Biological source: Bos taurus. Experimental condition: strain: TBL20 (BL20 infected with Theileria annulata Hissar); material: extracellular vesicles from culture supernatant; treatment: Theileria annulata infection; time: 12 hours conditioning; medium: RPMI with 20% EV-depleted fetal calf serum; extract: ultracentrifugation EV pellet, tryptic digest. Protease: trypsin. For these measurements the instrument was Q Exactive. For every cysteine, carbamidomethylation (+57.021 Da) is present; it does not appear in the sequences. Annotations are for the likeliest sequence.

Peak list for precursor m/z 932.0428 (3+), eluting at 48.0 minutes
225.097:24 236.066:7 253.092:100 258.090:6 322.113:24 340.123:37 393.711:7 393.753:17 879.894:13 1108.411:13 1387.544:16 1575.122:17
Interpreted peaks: 225.10 -> a2 | 253.09 -> b2 | 258.09 -> internal PC | 322.11 -> b3-18 | 340.12 -> b3 | 1108.41 -> b9 | 1387.54 -> y12
Ranking:
  DHSPCYGYQWLSEEHQDAYHSAN (60%)
  none of these (40%)
Neutral mass: 2793.107 Da